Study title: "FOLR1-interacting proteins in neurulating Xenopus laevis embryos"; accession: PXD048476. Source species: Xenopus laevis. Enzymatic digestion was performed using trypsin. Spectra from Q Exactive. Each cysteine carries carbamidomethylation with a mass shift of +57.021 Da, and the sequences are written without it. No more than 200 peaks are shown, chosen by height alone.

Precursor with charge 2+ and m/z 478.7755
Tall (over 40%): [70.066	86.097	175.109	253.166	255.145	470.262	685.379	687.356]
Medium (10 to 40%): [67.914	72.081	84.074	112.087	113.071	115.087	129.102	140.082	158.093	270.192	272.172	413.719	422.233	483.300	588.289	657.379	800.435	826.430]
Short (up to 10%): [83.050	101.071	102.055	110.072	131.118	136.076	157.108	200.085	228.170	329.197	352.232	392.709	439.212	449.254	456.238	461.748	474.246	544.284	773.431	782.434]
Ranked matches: {"LRVNW[Oxidation]PR": 0.90}
Theoretical neutral mass: 955.5352 Da
Error: +1.3 ppm
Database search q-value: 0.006
Measured neutral mass: 955.536 Da
Residues the ladder does not order: none
Annotated peaks: [(70.066, "P immonium"), (72.081, "V immonium"), (86.097, "L/I immonium"), (112.087, "R-NH3 immonium"), (157.108, "y1-H2O"), (158.093, "y1-NH3"), (253.166, "b2-NH3"), (255.145, "y2-NH3"), (270.192, "b2"), (272.172, "y2"), (352.232, "b3-NH3"), (413.719, "y6-NH3++"), (422.233, "y6++"), (456.238, "y3-H2O"), (470.262, "p-NH3++"), (474.246, "y3"), (483.300, "b4"), (588.289, "y4"), (657.379, "a5"), (685.379, "b5"), (687.356, "y5"), (782.434, "b6"), (826.430, "y6-NH3")]